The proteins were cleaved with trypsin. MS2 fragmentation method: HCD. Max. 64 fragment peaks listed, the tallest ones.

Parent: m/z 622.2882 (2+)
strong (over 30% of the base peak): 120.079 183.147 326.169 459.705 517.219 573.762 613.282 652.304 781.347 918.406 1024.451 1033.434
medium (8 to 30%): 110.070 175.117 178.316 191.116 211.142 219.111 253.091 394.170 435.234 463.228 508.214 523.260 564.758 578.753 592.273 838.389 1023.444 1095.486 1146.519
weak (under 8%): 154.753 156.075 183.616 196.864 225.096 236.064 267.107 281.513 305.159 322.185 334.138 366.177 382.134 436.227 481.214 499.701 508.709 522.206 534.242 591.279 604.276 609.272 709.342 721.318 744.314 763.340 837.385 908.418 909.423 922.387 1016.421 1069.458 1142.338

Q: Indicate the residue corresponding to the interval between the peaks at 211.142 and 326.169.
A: Gap of 115.027 observed, consistent with residue mass 115.027 for aspartate (D).

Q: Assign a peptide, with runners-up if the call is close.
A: {"PLDHEESNFR": "99%"}

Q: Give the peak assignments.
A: 110.07 -> H immonium; 120.08 -> F immonium; 175.12 -> y1; 183.15 -> a2; 211.14 -> b2; 225.10 -> internal-DH-CO; 253.09 -> internal-DH; 267.11 -> internal-HE; 305.16 -> y2-NH3; 322.19 -> y2; 326.17 -> b3; 366.18 -> internal-LDH; 382.13 -> internal-DHE; 435.23 -> a4; 436.23 -> y3; 459.71 -> y7 2+; 463.23 -> b4; 508.21 -> y8-H2O 2+; 508.71 -> y8-NH3 2+; 517.22 -> y8 2+; 523.26 -> y4; 564.76 -> y9-H2O 2+; 573.76 -> y9 2+; 592.27 -> b5; 613.28 -> prec-H2O 2+; 652.30 -> y5; 721.32 -> b6; 763.34 -> y6-H2O; 781.35 -> y6; 918.41 -> y7; 922.39 -> b8; 1033.43 -> y8; 1069.46 -> b9; 1146.52 -> y9

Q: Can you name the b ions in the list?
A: b2, b3, b4, b5, b6, b8 and b9.